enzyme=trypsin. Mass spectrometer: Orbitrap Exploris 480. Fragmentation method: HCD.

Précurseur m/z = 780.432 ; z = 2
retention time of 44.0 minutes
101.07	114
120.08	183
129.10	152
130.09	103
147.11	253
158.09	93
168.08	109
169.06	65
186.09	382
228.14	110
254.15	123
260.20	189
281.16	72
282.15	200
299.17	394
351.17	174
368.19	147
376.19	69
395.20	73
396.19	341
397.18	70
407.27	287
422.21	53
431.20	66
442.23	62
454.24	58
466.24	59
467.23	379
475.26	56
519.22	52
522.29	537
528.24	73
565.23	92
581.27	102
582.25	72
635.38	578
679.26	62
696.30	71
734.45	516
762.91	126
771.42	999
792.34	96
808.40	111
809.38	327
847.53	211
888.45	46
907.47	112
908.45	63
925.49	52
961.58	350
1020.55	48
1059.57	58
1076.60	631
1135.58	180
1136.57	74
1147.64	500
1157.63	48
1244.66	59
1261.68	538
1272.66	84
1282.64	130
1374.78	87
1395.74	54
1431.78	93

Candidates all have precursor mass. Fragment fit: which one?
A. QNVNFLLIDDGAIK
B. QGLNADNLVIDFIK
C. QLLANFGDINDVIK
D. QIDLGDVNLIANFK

(B)
Compare the matched b and y ions: 3 for A, 15 for B, 4 for C and 2 for D.

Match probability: 0.99
Ion assignments: 101.07 a1; 120.08 immonium F; 129.10 y1-H2O; 130.09 y1-NH3; 147.11 y1; 158.09 a2; 168.08 b2-H2O; 169.06 b2-NH3; 186.09 b2; 228.14 int LN; 260.20 y2; 281.16 b3-H2O; 282.15 b3-NH3; 299.17 b3; 376.19 int IDF; 395.20 b4-H2O; 396.19 b4-NH3; 407.27 y3; 442.23 int DNLV; 466.24 b5-H2O; 467.23 b5-NH3; 475.26 int VIDF; 522.29 y4; 581.27 b6-H2O; 582.25 b6-NH3; 635.38 y5; 696.30 b7-NH3; 734.45 y6; 771.42 precursor-H2O^2; 808.40 b8-H2O; 809.38 b8-NH3; 847.53 y7; 907.47 b9-H2O; 908.45 b9-NH3; 961.58 y8; 1020.55 b10-H2O; 1059.57 y9-NH3; 1076.60 y9; 1135.58 b11-H2O; 1136.57 b11-NH3; 1147.64 y10; 1244.66 y11-NH3; 1261.68 y11; 1282.64 b12-H2O; 1374.78 y12; 1395.74 b13-H2O; 1431.78 y13